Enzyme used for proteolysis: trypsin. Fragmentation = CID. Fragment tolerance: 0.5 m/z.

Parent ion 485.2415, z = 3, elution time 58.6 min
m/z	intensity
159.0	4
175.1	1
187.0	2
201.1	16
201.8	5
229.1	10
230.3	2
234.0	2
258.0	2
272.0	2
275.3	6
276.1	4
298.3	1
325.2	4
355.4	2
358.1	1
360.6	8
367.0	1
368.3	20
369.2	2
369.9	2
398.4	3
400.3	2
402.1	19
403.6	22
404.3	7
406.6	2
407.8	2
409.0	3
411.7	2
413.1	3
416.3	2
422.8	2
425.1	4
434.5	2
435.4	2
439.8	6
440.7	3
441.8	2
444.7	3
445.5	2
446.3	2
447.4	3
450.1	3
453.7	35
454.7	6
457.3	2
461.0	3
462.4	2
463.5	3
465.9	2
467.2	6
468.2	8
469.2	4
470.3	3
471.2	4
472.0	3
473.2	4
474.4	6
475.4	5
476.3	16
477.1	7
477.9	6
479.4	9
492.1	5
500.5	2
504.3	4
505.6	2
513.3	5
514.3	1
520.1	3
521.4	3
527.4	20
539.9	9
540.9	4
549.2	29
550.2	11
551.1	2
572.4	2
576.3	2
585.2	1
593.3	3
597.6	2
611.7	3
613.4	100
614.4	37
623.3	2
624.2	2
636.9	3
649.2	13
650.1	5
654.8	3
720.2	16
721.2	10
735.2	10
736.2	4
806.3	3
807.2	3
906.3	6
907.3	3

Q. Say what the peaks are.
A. 413.1 [y3 +HTR], 906.3 [y7], 453.7 [y7²⁺], 527.4 [y8²⁺ +F], 649.2 [y10²⁺ +ED], 201.1 [b3²⁺ +RED], 479.4 [prec-H2O³⁺], 159.0 [W immonium], 907.3 [y7 isotope]

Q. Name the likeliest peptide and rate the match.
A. REDFVAWHHTR
Match confidence: very strong, 99%
Lower-ranked matches: none found

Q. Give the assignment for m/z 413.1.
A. Identity of m/z 413.1: y3 - the last 3 residues (HTR), charge 1+.